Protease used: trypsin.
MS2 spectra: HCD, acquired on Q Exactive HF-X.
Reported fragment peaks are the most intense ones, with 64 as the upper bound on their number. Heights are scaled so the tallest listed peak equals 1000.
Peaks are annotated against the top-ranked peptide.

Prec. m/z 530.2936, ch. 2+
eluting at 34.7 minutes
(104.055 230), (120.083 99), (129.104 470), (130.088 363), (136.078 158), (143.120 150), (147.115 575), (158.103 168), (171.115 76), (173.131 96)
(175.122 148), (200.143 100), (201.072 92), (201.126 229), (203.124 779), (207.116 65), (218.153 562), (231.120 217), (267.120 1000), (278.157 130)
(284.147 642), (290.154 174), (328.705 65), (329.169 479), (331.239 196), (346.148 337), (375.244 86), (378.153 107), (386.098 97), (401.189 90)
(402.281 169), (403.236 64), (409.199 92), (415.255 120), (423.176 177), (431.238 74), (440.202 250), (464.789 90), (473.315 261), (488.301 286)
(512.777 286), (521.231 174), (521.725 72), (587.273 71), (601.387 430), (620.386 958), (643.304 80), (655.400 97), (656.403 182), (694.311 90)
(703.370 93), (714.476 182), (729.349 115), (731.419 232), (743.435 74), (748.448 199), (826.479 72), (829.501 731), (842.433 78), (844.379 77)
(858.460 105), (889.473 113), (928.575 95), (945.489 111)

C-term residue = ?
The residue is lysine (K).

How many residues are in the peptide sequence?
Residue count: 11.

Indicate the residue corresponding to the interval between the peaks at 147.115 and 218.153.
They sit 71.038 apart, and that matches alanine (A) (residue mass 71.037).

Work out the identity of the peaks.
y1 +K 147.115, y2 +A 218.153, y5^2 +GGE 231.120, y7 +LE 703.370, y9 +SV 889.473, b2 +AV 171.115, b9 842.433, y1-H2O 129.104, y1-NH3 130.088, y2-H2O 200.143, y2-NH3 201.126, a2 143.120

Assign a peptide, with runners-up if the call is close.
AVSVLEGGEAK [98%]